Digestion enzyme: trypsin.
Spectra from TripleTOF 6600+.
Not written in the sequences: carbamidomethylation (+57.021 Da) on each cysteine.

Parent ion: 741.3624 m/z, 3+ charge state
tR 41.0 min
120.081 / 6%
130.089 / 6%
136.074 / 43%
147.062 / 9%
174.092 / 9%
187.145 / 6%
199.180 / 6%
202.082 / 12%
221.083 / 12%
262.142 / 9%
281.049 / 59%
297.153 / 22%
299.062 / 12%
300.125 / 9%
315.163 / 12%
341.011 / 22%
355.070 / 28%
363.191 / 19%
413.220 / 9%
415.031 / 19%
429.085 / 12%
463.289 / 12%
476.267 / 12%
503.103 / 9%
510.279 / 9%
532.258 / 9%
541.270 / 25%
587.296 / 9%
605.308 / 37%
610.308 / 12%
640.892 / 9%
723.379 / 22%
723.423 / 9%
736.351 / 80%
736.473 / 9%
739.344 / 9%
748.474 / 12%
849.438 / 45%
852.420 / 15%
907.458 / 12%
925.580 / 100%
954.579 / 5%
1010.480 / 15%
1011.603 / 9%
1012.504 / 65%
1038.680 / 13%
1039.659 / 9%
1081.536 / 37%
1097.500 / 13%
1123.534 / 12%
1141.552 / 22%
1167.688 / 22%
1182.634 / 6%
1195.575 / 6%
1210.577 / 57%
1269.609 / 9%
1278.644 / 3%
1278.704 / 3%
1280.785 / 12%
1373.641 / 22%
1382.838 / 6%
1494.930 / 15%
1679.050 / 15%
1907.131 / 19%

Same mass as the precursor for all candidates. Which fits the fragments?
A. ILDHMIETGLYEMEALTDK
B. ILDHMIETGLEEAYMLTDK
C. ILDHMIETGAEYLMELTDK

(C)
Matched fragment ions of the b and y series: 8 for A, 8 for B and 17 for C.

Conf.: very strong, 99%
Explained peaks: y6 (736.351), y8 (1012.504), b11 (1210.577), y7 (849.438), Imm-Y (136.074), y5 (605.308), b10 (1081.536), b10++ (541.270), b6 (723.379), b12 (1373.641), y9 (1141.552), y3 (363.191), b7 (852.420), b9 (1010.480), y4 (476.267), b5 (610.308), y9-H2O (1123.534), y11 (1269.609), y2 (262.142), b10-H2O++ (532.258), y5-H2O (587.296), a2 (199.180), y10-NH3 (1195.575)
Probably co-isolated: NSINNALLTLEIPALIDKLR (3+, m/z 741.10): b2 (202.082), y8 (925.580), y13 (1494.930), y15 (1679.050), y17 (1907.131)